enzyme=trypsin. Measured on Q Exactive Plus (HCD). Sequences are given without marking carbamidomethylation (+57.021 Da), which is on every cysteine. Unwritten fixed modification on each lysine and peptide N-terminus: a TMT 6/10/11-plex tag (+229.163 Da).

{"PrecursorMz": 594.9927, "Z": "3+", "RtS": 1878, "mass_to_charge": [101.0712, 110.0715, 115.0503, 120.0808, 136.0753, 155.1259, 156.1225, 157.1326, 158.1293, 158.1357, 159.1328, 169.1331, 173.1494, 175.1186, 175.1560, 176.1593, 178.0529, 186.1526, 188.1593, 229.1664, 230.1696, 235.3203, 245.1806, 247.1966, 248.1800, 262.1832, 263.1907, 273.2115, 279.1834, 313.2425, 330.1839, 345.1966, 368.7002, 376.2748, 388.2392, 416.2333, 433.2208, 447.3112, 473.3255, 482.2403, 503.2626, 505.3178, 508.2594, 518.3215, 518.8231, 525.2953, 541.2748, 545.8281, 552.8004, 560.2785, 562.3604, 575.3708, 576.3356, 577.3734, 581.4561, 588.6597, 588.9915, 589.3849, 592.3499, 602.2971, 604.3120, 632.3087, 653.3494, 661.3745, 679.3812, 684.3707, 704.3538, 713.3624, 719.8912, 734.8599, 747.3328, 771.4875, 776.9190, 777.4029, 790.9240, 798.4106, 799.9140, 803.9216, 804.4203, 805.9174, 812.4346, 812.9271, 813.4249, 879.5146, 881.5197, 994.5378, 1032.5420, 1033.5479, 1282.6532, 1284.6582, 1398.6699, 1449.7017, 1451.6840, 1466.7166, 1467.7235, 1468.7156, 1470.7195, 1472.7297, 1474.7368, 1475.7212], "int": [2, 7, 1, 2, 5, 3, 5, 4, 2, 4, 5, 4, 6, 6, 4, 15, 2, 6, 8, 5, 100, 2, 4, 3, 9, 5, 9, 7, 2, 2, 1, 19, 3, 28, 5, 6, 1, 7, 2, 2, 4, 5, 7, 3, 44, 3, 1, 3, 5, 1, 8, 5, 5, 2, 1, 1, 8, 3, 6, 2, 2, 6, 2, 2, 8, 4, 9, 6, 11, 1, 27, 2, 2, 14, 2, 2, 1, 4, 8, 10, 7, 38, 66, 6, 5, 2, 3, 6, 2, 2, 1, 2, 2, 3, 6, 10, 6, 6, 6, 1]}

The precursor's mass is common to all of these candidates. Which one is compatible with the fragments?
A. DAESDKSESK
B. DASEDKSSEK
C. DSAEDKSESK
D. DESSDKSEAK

Pick B, DASEDKSSEK. b and y ions matched to peaks: 13 for A, 15 for B, 12 for C and 6 for D.

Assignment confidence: near certain, 99%
Assignments: tag ion at 230.1696, b_1 at 345.1966, y_1 at 376.2748, a_2 at 388.2392, b_2 at 416.2333, b_3 at 503.2626, y_2 at 505.3178, y_5^2+ at 518.8231, b_6^2+ at 552.8004, y_6^2+ at 576.3356, parent-H2O^3+ at 588.9915, y_3 at 592.3499, a_4 at 604.3120, b_4 at 632.3087, y_4-H2O at 661.3745, y_4 at 679.3812, y_8^2+ at 684.3707, b_9^2+ at 704.3538, y_9^2+ at 719.8912, b_5 at 747.3328